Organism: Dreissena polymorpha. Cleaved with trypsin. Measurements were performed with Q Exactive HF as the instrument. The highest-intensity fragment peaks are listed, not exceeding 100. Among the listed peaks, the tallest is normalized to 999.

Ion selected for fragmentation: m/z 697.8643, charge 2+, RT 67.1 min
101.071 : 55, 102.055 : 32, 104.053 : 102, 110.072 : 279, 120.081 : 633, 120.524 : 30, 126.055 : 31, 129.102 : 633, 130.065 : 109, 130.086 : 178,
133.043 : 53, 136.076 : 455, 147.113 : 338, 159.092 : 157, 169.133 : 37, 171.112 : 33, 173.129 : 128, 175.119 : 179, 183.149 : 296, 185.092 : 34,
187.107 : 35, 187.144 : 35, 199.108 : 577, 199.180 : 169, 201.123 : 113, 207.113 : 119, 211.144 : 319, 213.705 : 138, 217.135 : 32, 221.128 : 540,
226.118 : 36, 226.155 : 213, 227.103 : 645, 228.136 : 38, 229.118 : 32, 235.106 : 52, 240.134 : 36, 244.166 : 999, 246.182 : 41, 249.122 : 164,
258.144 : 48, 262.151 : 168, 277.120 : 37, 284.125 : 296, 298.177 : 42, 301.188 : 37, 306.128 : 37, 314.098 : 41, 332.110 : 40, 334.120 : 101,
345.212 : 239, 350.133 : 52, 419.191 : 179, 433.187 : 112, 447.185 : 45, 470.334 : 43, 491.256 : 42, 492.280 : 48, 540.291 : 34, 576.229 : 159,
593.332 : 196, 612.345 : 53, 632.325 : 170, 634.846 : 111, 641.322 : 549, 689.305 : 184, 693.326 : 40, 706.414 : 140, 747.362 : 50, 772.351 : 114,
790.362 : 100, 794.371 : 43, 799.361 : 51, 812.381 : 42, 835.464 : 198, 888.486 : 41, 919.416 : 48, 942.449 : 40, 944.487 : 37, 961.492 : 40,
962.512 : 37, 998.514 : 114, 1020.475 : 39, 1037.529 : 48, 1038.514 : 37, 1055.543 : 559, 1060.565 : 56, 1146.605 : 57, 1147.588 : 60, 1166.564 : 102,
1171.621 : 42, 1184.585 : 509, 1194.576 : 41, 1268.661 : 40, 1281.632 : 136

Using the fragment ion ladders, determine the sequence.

The neutral mass calculated from the precursor m/z 697.8643 and charge 2+ is 1393.714 Da.

y ladder, read from the C-terminal end, beginning with water plus a proton (19.018):
y1 147.113: +128.095 = K
y2 244.166: +97.053 = P
y3 345.212: +101.046 = T
y4 492.280: +147.068 = F
y5 593.332: +101.052 = T
y6 706.414: +113.082 = L/I
y7 835.464: +129.050 = E
y8 998.514: +163.050 = Y
y9 1055.543: +57.029 = G
y10 1184.585: +129.042 = E
y11 1281.632: +97.047 = P
From the end of the y ladder to the whole peptide (MH+): 113.09 = L/I

The b series goes from the N-terminus, and its starting value is a proton (1.007):
b2 211.144: +210.137 = a gap (could be L/I + P, in either order)
b(n) 689.305: +478.161 = a gap, left open

The peptide that matches is IPEGYELTFTPK, with a calculated mass of 1393.713 Da. The steps do not tell L from I, so the letters chosen there are not shown by the ladders.

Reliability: 0.99
Peak identities:
ion	m/z
y1	147.113
y2	244.166
y3	345.212
y4	492.280
y5	593.332
y6	706.414
y7	835.464
y8	998.514
y9	1055.543
y10	1184.585
y11	1281.632
y11(2+)	641.322
b2	211.144
b6	689.305
y1-H2O	129.102
y1-NH3	130.086
y2-H2O	226.155
y8-NH3(2+)	491.256
y9-H2O	1037.529
y9-NH3	1038.514
y10-H2O	1166.564
y11-H2O(2+)	632.325
a2	183.149
internal TP-CO	171.112
internal TP	199.108
internal TF-CO	221.128
internal PE	227.103
internal TF	249.122
internal PEG	284.125
internal EGY	350.133
internal PEGY	447.185
internal PEGYE	576.229
Imm-E	102.055
Imm-F	120.081
Imm-Y	136.076